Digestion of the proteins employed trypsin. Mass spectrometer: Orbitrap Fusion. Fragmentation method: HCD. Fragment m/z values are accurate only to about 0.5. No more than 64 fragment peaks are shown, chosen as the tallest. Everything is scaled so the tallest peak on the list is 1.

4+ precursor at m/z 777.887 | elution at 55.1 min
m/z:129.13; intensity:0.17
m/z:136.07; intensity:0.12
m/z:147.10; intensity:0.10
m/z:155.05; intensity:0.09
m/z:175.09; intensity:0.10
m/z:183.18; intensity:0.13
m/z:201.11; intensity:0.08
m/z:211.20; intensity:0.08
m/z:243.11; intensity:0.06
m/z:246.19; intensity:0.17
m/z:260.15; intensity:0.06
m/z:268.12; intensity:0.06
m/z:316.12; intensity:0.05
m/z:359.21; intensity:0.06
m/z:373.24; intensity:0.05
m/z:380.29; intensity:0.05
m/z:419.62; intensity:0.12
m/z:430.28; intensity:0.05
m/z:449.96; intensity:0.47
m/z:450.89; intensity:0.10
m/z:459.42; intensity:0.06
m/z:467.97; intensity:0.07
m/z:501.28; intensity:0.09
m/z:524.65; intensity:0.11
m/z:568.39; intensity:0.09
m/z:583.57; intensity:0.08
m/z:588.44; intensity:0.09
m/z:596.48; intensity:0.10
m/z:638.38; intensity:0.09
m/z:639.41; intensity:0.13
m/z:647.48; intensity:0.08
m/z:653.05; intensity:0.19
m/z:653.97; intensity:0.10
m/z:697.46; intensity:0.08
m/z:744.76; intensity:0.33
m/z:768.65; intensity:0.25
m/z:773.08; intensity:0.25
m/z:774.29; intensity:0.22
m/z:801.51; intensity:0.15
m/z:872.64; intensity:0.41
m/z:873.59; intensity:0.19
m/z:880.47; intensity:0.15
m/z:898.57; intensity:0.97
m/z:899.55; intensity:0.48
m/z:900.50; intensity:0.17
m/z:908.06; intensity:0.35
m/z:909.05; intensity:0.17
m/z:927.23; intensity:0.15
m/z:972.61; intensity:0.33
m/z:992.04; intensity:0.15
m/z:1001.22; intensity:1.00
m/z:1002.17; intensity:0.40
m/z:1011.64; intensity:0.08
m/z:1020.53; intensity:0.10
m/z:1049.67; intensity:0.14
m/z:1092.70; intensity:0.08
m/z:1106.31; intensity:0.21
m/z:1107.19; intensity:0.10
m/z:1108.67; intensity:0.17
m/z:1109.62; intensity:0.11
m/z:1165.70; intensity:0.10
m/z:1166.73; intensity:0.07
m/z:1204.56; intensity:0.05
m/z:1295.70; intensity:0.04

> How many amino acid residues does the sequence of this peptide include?
Its length is 30 residues.

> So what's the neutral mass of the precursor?
3107.519 Da [(m/z − 1.00728) × 4].

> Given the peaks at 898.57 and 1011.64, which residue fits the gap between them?
The gap equals 113.07 and corresponds to leucine or isoleucine (L/I), which has a residue mass of 113.08.

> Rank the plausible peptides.
* HRTLENSPISSCDTSDAEGPLPVNSAAVLK, 99%

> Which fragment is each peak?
{"y1": 147.10, "y2": 260.15, "y3": 359.21, "y4": 430.28, "y5": 501.28, "y6": 588.44, "y8": 801.51, "y9": 898.57, "y9++": 449.96, "y10": 1011.64, "y11": 1108.67, "y12": 1165.70, "y12++": 583.57, "b7++": 419.62, "b9++": 524.65, "b10++": 568.39, "b16++": 872.64, "b17++": 908.06, "b18++": 972.61, "b19++": 1001.22, "b20++": 1049.67, "b21++": 1106.31, "y1-H2O": 129.13, "y2-NH3": 243.11, "y9-H2O": 880.47, "b19-H2O++": 992.04, "b25-H2O++": 1295.70, "a9": 1020.53, "y9 13C": 899.55, "y11 13C": 1109.62, "y12 13C": 1166.73}

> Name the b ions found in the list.
b7, b9, b10, b16, b17, b18, b19, b20 and b21.

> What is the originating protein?
Actin filament-associated protein 1 (Afap1, Q80YS6), residues 674 to 703.

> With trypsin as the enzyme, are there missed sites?
Missed cleavages: 1; C-terminal to R2.